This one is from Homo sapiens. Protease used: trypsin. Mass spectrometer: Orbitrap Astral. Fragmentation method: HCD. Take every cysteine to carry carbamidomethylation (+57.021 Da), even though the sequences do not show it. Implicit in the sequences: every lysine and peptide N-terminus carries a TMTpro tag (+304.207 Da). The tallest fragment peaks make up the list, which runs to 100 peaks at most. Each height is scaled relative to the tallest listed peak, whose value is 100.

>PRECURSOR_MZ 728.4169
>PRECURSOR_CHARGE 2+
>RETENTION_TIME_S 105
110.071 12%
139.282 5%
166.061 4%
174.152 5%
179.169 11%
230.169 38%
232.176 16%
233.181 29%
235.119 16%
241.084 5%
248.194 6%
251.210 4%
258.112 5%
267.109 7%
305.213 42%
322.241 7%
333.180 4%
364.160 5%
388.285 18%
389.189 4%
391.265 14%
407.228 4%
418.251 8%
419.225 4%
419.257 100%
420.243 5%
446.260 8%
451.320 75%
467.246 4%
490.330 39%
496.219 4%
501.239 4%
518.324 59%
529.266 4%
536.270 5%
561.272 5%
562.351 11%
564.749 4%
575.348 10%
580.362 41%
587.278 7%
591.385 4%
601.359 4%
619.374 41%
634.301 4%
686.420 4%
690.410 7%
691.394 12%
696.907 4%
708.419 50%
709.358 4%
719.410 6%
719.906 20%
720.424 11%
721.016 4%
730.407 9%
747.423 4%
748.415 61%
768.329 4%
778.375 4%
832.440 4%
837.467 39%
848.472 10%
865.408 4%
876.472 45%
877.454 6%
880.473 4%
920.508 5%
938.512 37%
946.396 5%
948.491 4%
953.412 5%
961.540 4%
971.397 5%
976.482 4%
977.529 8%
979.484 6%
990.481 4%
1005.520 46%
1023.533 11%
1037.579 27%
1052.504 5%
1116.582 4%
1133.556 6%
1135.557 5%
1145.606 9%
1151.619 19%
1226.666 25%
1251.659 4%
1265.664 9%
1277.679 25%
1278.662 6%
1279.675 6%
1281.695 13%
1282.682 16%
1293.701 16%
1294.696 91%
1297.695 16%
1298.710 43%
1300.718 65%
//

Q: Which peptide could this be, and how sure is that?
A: NVTEQEK
Confidence: 0.99

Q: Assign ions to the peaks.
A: 419.257: b1 | 451.320: y1 | 748.415: b4 | 518.324: b2 | 708.419: y3 | 1005.520: b6 | 876.472: b5 | 305.213: tag ion | 580.362: y2 | 619.374: b3 | 490.330: a2 | 837.467: y4 | 938.512: y5 | 1037.579: y6 | 719.906: parent-NH3++ | 391.265: a1 | 691.394: y3-NH3 | 720.424: a4 | 562.351: y2-H2O | 730.407: b4-H2O | 690.410: y3-H2O | 719.410: parent-H2O++ | 920.508: y5-H2O | 601.359: b3-H2O

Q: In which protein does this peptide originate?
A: Alpha-enolase (ENO1, P06733), residues 83 to 89.

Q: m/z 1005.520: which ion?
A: Peak at m/z 1005.520, assigned b6: the first 6 residues (NVTEQE), charge 1+.

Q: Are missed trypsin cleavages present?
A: Missed cleavages: none.

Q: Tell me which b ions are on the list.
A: b1, b2, b3, b4, b5 and b6.